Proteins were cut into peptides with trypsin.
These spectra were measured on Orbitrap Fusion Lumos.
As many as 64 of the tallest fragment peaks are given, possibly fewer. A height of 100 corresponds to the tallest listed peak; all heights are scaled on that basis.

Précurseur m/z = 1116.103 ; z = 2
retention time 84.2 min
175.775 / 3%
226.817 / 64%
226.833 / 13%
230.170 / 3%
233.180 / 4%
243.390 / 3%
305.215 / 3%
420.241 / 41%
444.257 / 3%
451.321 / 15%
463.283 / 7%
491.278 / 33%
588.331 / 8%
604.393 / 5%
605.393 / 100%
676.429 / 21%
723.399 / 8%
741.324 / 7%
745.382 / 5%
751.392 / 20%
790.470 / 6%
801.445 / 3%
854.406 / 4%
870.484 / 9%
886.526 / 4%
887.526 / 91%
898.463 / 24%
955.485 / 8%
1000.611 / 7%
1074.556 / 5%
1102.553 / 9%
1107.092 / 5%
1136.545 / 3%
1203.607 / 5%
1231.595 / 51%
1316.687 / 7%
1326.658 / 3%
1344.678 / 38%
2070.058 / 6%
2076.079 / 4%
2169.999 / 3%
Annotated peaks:
| m/z | ion |
|---|---|
| 305.215 | tag ion |
| 420.241 | b1 |
| 451.321 | y1 |
| 463.283 | a2 |
| 491.278 | b2 |
| 588.331 | b3 |
| 605.393 | y3 |
| 676.429 | y4 |
| 723.399 | a4 |
| 741.324 | int PYFGFE |
| 751.392 | b4 |
| 790.470 | y5 |
| 887.526 | y6 |
| 898.463 | b5 |
| 955.485 | b6 |
| 1000.611 | y7 |
| 1074.556 | a7 |
| 1102.553 | b7 |
| 1107.092 | precursor-H2O²⁺ |
| 1203.607 | a8 |
| 1231.595 | b8 |
| 1316.687 | a9 |
| 1326.658 | b9-H2O |
| 1344.678 | b9 |
ID: [+304.2071]-DAPYFGFEIPNAPGK[+304.2071] - 99%
Modifications: a TMTpro tag on the N-terminus and a TMTpro tag on K15
Calculated mass: 2230.1920 Da
Intensity explained: 79%
Cleavages seen: 13 of 14
Measured neutral mass: 2230.191 Da